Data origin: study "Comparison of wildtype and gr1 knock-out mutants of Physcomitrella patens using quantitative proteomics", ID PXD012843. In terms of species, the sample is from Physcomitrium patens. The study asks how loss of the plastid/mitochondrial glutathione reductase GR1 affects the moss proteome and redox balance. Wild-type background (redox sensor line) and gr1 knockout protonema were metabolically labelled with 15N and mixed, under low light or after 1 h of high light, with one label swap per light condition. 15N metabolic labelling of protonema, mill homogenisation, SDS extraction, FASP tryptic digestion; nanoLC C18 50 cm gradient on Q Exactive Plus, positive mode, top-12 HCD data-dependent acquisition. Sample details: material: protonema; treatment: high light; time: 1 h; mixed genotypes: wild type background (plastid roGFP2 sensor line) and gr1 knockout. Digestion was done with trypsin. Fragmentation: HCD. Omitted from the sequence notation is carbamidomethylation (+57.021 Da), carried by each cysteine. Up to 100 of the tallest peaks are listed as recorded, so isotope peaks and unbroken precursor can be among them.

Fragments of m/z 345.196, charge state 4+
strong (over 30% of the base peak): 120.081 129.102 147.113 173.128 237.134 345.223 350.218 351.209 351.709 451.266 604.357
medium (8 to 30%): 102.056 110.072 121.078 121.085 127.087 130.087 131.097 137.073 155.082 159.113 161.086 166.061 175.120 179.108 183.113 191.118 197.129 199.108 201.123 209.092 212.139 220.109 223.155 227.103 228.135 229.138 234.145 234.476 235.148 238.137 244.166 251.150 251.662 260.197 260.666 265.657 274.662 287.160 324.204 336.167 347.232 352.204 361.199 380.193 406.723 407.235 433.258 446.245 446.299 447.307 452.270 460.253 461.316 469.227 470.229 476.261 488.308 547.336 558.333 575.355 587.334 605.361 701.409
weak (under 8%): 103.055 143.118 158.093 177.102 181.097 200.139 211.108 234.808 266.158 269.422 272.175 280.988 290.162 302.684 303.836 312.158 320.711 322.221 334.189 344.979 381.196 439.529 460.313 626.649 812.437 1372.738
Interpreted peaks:
y1 +K	147.113
y2 +P	244.166
y4 +FR	547.336
y5 +G	604.357
y5^2	302.684
y6 +P	701.409
y6^2	351.209
y6^3	234.476
b2 +VH	237.134
b3 +I	350.218
b4 +T	451.266
b5^2 +P	274.662
y1-18	129.102
y1-17	130.087
y5-17	587.334
y7-18	812.437
y7-18^2	406.723
b4-18	433.258
b5-18^2	265.657
a3	322.221
int(PG-28)	127.087
int(PG)	155.082
int(TP-18)	181.097
int(TP)	199.108
int(PE-18)	209.092
int(HI-28)	223.155
int(PE)	227.103
int(HI)	251.150
int(GFR)	361.199
Imm-E	102.056
Imm-H	110.072
Imm-F	120.081
Imm-F+i	121.085
y6^3+i	234.808
b2+i	238.137
y6^2+i	351.709
b4+i	452.270
y5+i	605.361
Leading candidate: VHITPEPGFRPK
Reliability: 0.99
Modifications: none
Chemical formula: C64H100N18O16
Theoretical neutral mass: 1376.7565 Da
Share of listed intensity explained: 56%
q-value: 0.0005
Protein: BAHD family acyltransferase, clade V (LOC112293457, A9RLD4)
Protein's organism: Physcomitrium patens
Observed mass: 1376.755 Da